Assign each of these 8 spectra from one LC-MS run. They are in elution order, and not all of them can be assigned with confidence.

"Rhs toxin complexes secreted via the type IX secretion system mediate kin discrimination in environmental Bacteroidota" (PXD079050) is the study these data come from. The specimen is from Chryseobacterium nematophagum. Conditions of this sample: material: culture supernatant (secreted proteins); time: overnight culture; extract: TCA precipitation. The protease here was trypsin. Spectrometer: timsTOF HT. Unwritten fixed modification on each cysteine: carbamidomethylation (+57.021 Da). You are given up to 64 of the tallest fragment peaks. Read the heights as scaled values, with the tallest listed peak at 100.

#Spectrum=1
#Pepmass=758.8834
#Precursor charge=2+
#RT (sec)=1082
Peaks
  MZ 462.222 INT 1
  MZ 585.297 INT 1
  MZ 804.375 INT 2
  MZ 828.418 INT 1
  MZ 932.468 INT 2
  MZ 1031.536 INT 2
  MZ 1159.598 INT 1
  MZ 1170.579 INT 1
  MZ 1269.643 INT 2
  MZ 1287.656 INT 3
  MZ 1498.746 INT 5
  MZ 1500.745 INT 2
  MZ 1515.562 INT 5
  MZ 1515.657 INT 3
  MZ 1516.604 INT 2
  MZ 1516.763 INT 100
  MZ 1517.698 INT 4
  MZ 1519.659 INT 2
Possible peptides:
1. TQQQVKDQVDAEK: good
Modifications: none
Protein: Type IV secretion system putative lipoprotein virB7 (bamD, A0A3M7LGD4)
Peak annotations:
y4 462.222
y7 804.375
y8 932.468
y9 1031.536
y10 1159.598
y11 1287.656
b5 585.297
b7 828.418
b10 1170.579
y11-H2O 1269.643
precursor 1516.763

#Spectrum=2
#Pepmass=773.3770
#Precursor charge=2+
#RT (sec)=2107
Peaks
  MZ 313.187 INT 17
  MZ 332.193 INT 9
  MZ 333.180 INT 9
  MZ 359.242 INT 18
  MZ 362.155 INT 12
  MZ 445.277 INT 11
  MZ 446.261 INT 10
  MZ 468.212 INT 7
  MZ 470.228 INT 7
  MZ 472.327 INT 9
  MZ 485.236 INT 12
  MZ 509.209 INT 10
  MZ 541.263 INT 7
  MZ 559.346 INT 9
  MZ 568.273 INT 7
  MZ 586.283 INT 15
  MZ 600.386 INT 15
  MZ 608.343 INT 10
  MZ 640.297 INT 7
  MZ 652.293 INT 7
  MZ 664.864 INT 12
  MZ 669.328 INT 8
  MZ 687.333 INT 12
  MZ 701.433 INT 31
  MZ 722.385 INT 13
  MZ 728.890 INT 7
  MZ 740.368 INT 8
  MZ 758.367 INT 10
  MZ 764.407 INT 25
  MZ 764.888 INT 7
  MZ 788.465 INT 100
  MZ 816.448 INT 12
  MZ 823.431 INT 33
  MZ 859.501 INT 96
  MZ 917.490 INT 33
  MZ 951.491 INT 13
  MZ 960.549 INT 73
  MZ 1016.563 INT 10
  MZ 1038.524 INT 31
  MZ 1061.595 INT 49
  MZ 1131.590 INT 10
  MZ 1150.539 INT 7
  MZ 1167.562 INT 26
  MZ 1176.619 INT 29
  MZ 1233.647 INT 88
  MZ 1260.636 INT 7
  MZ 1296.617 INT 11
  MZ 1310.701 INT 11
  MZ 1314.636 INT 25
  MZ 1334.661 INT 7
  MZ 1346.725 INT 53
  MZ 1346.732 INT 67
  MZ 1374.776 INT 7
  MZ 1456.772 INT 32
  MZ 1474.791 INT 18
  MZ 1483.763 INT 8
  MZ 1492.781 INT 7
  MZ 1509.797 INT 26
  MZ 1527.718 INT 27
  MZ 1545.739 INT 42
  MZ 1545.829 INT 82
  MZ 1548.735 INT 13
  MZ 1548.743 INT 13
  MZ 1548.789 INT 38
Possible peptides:
1. NGNEDVTQEIIDAK: good
Modifications: none
Protein: Uncharacterized protein (D1632_06175, A0A3M7LB10)
Peak annotations:
y3 333.180
y4 446.261
y5 559.346
y7 816.448
y8 917.490
y9 1016.563
y10 1131.590
y11 1260.636
precursor 1545.739
Likely also present: AQLGDTTASTQLALR (2+, m/z 773.42): b3 313.187, y3 359.242, y4 472.327, b5 485.236, b6 586.283, y5 600.386, b7 687.333, y6 701.433, b8 758.367, y7 788.465, y8 859.501, y9 960.549, y10 1061.595, y11 1176.619, y12 1233.647, y13 1346.732, y14 1474.791

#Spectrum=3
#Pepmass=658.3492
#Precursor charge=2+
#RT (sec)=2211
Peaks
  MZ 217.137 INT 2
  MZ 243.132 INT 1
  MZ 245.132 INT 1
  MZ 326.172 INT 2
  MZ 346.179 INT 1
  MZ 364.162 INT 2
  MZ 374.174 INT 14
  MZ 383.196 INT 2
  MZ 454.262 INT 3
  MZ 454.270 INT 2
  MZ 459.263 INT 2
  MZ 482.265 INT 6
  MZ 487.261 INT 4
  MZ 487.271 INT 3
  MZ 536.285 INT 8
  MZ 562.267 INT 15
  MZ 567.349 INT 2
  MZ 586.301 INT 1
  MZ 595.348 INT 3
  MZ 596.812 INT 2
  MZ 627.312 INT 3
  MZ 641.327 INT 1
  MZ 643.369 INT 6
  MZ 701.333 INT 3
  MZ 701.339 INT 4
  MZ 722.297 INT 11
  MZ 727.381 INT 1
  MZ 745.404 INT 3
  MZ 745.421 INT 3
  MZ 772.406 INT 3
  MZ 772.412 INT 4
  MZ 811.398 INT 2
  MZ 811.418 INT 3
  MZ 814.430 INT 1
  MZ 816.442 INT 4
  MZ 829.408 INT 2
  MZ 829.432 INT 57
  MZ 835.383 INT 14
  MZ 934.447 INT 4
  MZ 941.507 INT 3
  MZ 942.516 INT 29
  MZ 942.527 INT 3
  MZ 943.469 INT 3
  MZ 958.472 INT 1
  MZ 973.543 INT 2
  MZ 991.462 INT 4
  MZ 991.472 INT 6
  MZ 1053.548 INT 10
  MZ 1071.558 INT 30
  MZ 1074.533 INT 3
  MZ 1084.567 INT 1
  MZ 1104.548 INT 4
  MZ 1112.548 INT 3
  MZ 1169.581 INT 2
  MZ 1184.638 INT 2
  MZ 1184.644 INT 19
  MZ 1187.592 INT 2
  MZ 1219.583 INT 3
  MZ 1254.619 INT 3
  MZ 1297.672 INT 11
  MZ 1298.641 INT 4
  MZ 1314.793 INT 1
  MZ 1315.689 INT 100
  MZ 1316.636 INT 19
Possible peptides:
1. MLEIGERPWGK: firm
Modifications: none
Peak annotations:
y5 643.369
y6 772.412
y8 942.516
y9 1071.558
y9++ 536.285
y10 1184.644
b2 245.132
b3 374.174
b4 487.261
b7 829.432
b9 1112.548
b10 1169.581
y9-H2O 1053.548
b7-H2O 811.418
a2 217.137
a3 346.179
a4 459.263
a9 1084.567
precursor 1315.689

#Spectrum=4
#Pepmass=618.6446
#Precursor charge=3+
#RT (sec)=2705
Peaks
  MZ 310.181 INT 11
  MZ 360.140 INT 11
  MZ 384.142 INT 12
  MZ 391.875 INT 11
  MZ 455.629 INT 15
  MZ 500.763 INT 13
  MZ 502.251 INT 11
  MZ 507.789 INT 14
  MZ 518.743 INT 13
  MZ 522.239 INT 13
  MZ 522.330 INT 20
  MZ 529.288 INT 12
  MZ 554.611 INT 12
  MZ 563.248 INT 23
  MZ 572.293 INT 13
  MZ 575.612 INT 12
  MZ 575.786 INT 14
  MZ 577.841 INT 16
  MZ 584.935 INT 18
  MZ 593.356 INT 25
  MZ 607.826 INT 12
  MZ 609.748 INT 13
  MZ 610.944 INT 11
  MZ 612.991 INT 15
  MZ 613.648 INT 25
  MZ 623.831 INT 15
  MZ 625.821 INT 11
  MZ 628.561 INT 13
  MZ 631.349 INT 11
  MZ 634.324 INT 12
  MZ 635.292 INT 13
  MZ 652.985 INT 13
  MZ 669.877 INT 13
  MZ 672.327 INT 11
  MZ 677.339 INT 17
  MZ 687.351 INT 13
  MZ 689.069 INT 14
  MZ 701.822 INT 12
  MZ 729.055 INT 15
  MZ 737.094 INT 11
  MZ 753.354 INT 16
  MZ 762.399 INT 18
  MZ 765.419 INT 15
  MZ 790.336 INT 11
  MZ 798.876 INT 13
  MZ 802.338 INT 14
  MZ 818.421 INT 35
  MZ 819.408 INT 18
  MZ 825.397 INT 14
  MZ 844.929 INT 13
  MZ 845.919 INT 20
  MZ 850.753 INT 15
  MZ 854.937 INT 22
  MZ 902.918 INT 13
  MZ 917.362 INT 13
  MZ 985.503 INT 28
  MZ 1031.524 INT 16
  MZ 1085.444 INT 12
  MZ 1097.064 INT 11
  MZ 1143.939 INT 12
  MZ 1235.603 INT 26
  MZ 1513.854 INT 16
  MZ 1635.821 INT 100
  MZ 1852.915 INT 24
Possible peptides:
1. FANNFFKDNYAVIYK: good
Modifications: none
Peak annotations:
y2 310.181
y4 522.330
y5 593.356
y8 985.503
y13 1635.821
y13++ 818.421
y14-H2O++ 844.929

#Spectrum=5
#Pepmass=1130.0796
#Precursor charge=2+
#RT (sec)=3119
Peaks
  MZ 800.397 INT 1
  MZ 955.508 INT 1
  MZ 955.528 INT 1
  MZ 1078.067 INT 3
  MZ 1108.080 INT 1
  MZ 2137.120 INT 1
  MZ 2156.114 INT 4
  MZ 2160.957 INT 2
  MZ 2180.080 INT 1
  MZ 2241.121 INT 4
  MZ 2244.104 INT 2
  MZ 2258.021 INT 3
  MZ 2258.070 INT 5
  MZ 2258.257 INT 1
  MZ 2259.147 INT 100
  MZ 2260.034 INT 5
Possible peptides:
1. MNINFDKGDGLVPVIIQDDR: tentative
Peak annotations:
y8 955.528
precursor 2259.147

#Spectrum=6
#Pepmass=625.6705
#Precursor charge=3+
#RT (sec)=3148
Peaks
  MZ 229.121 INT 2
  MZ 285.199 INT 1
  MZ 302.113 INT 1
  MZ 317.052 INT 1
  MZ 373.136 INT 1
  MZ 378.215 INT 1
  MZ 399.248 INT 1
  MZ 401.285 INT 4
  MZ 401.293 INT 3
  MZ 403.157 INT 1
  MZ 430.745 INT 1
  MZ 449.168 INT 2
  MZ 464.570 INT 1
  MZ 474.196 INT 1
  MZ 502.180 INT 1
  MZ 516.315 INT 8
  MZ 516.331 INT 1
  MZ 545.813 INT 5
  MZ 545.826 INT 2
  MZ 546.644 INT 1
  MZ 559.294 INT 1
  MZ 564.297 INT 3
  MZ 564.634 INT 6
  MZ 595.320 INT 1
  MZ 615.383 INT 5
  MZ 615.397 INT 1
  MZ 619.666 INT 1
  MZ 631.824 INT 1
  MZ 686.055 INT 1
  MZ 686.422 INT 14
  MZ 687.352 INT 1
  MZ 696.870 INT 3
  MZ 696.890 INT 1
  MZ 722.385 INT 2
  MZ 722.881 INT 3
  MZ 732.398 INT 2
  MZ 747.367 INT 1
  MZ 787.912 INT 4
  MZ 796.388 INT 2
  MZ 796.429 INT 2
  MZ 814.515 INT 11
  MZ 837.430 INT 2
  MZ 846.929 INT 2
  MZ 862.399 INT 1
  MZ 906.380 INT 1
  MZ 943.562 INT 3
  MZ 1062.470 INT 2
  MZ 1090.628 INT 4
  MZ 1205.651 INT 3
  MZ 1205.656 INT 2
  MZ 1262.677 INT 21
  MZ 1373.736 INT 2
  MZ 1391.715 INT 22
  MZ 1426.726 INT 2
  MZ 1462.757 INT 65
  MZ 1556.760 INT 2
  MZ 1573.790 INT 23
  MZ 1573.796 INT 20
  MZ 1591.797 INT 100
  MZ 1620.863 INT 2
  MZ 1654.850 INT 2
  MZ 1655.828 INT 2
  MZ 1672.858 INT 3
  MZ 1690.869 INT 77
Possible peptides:
1. ALVEAEGDFEKAVDILR: firm
Modifications: none
Protein: Elongation factor Ts (tsf, A0A3M7L7Q4)
Peak annotations:
y3 401.285
y4 516.315
y5 615.383
y6 686.422
y7 814.515
y8 943.562
y9 1090.628
y9++ 545.813
y10 1205.651
y11 1262.677
y12 1391.715
y13 1462.757
y14 1591.797
y15 1690.869
y15+++ 564.297
y7-NH3++ 399.248
y12-H2O++ 687.352
y13-H2O++ 722.881
y14-H2O 1573.790
y15-H2O 1672.858
y15-NH3++ 837.430
precursor-H2O+++ 619.666
internal AEGD 373.136
internal EGDF 449.168

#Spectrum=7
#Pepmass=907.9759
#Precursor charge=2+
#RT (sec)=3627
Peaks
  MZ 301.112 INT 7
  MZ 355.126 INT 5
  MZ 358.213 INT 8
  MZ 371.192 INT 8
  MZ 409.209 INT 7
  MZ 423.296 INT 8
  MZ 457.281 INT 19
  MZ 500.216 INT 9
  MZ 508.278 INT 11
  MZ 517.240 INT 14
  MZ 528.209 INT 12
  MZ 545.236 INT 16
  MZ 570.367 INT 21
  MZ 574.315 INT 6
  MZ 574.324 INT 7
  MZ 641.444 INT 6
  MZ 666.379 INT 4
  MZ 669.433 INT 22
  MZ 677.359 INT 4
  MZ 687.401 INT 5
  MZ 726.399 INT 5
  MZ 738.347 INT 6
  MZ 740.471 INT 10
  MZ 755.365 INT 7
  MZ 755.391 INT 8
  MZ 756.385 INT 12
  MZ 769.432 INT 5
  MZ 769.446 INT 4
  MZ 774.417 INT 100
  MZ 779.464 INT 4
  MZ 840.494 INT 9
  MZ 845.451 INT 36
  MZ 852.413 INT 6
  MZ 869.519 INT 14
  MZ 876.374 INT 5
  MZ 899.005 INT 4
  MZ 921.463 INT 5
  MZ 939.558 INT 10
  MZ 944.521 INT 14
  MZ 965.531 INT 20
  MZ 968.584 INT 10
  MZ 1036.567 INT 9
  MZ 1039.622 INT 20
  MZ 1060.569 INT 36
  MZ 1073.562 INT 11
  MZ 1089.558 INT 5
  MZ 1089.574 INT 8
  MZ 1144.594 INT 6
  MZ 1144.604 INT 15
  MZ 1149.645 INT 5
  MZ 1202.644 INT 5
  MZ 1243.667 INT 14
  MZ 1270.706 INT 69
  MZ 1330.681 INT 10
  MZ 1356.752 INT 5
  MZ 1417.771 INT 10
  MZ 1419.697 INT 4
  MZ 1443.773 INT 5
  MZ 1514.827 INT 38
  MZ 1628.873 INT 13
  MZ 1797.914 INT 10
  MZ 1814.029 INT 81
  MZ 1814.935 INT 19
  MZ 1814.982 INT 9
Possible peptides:
1. ADNPFPLPVDQIVFDK: firm
Modifications: none
Protein: NUDIX hydrolase (D1632_09770, A0A3M7LAW0)
Peak annotations:
y3 409.209
y4 508.278
y9 1060.569
y11 1270.706
y12 1417.771
y13 1514.827
y14 1628.873
b3 301.112
b5 545.236
b5-NH3 528.209
b7-NH3 738.347
a5 517.240
precursor 1814.935
internal FPL 358.213
Likely also present: EQLLEICELILAENK (2+, m/z 907.99): b3 371.192, y5 574.324, y6 687.401, b6 726.399, y9 1089.558, y10 1202.644

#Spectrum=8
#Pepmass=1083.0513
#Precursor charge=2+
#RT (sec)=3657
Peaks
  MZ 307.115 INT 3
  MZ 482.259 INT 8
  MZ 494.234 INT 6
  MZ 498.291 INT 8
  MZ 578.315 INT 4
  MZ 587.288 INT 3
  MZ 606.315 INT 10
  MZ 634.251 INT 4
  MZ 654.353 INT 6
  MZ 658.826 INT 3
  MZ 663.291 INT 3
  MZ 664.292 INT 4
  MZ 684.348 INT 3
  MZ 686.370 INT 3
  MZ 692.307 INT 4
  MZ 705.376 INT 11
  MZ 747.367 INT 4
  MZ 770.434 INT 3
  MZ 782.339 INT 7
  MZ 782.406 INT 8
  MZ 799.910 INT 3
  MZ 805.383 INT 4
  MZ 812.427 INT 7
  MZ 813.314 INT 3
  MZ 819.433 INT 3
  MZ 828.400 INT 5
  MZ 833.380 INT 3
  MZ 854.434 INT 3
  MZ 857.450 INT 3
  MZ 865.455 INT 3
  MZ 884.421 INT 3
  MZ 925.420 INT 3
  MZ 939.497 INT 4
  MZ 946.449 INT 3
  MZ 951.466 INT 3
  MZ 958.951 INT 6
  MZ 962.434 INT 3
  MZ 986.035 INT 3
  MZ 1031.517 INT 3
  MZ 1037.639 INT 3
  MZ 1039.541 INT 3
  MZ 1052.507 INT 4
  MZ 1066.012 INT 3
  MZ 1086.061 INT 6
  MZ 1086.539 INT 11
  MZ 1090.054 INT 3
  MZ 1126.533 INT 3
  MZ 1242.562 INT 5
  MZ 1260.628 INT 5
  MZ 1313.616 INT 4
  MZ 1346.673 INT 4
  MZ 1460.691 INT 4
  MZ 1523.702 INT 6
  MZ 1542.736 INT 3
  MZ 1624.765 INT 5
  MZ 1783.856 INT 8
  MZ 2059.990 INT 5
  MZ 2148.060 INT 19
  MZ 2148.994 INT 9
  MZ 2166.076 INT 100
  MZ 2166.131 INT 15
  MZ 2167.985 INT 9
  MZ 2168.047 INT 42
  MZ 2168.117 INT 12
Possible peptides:
1. IYTDLVNSGYTGVQATYTAK: good
Modifications: none
Protein: Uncharacterized protein (D1632_11715, A0A3M7L8K2)
Peak annotations:
y4 482.259
y6 654.353
y7 782.406
y10 1039.541
y13 1346.673
y14 1460.691
b5 606.315
b6 705.376
b7 819.433
b10 1126.533
y15-NH3 1542.736
b9-NH3 946.449
a5 578.315